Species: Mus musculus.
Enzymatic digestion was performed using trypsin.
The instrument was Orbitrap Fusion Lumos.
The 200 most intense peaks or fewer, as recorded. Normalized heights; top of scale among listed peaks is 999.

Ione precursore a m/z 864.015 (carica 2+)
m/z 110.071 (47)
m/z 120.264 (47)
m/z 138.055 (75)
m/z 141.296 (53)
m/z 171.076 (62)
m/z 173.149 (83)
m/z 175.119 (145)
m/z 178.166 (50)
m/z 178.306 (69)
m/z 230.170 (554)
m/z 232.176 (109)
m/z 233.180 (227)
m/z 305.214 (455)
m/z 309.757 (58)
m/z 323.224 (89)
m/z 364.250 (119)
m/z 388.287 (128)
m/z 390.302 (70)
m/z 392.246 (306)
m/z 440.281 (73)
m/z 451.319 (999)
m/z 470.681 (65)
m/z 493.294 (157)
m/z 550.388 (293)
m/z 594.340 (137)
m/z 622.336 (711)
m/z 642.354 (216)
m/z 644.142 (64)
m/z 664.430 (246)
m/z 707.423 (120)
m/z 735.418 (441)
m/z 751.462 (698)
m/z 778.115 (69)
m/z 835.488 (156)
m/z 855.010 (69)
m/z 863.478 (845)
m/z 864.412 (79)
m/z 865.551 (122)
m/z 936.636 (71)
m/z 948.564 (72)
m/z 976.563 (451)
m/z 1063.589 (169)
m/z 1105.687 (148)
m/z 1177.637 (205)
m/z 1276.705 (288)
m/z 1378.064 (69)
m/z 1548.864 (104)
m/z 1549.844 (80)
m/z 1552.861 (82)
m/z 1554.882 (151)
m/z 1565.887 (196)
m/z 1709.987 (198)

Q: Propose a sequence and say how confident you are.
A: [TMTpro]-STELQISNVK[TMTpro]
Match confidence: confident, 99%

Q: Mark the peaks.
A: 451.319 y1+; 550.388 y2+; 664.430 y3+; 751.462 y4+; 1105.687 y7+; 392.246 b1+; 493.294 b2+; 622.336 b3+; 735.418 b4+; 976.563 b6+; 1063.589 b7+; 1177.637 b8+; 1276.705 b9+; 364.250 a1+; 594.340 a3+; 707.423 a4+; 948.564 a6+; 855.010 precursor-H2O++; 305.214 whole tag

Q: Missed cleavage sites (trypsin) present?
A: The peptide contains none.

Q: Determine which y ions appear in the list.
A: y1, y2, y3, y4 and y7.

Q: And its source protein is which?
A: Nuclear valosin-containing protein-like (Nvl, Q9DBY8), residues 253 to 262.